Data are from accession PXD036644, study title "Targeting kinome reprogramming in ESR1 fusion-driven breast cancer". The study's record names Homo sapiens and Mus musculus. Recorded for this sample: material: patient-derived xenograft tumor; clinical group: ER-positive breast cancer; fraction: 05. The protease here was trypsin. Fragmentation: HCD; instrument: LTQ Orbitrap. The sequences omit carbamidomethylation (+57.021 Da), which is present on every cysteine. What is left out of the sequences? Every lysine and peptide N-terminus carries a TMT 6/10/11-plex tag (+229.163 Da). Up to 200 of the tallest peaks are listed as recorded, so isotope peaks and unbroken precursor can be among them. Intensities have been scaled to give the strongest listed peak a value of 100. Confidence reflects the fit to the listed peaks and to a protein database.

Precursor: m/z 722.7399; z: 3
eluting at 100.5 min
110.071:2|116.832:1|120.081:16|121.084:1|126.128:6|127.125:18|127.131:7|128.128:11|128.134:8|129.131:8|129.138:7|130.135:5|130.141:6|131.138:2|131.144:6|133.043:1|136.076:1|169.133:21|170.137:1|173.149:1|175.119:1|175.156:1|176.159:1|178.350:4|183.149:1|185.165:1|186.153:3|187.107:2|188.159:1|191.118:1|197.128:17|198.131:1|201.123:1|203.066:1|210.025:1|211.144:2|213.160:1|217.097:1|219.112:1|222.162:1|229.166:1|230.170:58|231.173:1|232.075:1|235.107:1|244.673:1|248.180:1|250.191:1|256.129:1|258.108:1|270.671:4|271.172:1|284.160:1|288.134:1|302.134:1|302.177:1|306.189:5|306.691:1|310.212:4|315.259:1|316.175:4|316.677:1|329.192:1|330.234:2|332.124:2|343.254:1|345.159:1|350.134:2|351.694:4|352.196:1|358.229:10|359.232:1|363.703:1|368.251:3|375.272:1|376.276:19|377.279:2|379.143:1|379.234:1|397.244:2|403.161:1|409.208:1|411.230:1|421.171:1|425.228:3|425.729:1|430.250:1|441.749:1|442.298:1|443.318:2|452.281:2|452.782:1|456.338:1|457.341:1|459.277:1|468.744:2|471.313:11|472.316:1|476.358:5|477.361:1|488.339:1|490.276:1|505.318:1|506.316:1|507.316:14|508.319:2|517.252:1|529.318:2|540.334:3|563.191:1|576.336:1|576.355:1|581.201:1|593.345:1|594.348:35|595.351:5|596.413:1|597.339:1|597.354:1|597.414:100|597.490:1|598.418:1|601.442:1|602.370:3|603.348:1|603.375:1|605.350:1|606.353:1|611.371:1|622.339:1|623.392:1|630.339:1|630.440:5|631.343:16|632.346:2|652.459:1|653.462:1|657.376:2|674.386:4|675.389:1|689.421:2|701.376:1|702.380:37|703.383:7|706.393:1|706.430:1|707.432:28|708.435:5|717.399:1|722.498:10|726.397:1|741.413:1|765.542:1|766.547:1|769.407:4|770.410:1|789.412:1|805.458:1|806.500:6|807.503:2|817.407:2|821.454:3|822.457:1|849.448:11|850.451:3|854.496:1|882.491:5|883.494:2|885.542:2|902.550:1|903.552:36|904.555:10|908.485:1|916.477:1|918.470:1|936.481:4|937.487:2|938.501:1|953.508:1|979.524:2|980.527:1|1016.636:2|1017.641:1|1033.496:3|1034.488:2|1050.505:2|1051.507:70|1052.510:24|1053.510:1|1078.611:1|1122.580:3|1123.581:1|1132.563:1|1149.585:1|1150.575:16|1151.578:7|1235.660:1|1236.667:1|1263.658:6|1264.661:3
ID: QICAFSDVLPVLSMK (confidence 99%)
PTMs: only the fixed ones
Elemental formula: C92[13C]8H166N20[15N]2O26S2
Precursor error: -0.7 ppm
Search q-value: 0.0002
Source protein: Protein AAR2 homolog (AAR2, Q9Y312)
Position in protein: 154-168
Protein's organism: Homo sapiens
What each peak is:
  376.276 y1
  507.316 y2
  594.348 y3
  707.432 y4
  806.500 y5
  903.552 y6
  452.281 y6²⁺
  1016.636 y7
  358.229 b1
  471.313 b2
  631.343 b3
  702.380 b4
  849.448 b5
  936.481 b6
  1051.507 b7
  1150.575 b8
  1263.658 b9
  576.336 y3-H2O
  689.421 y4-H2O
  885.542 y6-H2O
  918.470 b6-H2O
  1033.496 b7-H2O
  1132.563 b8-H2O
  330.234 a1
  443.318 a2
  603.348 a3
  674.386 a4
  821.454 a5
  908.485 a6
  1122.580 a8
  1235.660 a9
  169.133 internal PV-CO
  183.149 internal LP-CO
  185.165 internal VL-CO
  191.118 internal AF-CO
  197.128 internal PV
  201.123 internal LS
  203.066 internal SD
  211.144 internal LP
  213.160 internal VL
  217.097 internal FS-H2O
  219.112 internal AF
  232.075 internal CA
  235.107 internal FS
  302.134 internal SDV
  310.212 internal VLP
  332.124 internal FSD-H2O
  345.159 internal ICA
  350.134 internal FSD
  379.143 internal CAF
  397.244 internal PVLS
  421.171 internal AFSD
  120.081 imm F
  133.043 imm C(cam)
  230.170 intact tag
  126.128 tag reporter
  127.125 tag reporter
  127.131 tag reporter
  128.128 tag reporter
  128.134 tag reporter
  129.131 tag reporter
  129.138 tag reporter
  130.135 tag reporter
  130.141 tag reporter
  131.138 tag reporter
  131.144 tag reporter
  121.084 imm F 13C
  170.137 internal PV-CO 13C
  198.131 internal PV 13C
  231.173 intact tag 13C
  359.232 b1 13C
  377.279 y1 13C
  452.782 y6²⁺ 13C
  472.316 b2 13C
  508.319 y2 13C
  595.351 y3 13C
  632.346 b3 13C
  675.389 a4 13C
  703.383 b4 13C
  708.435 y4 13C
  807.503 y5 13C
  822.457 a5 13C
  850.451 b5 13C
  904.555 y6 13C
  937.487 b6 13C
  1017.641 y7 13C
  1052.510 b7 13C
  1053.510 b7 13C2
  1123.581 a8 13C
  1151.578 b8 13C
  1236.667 a9 13C
  1264.661 b9 13C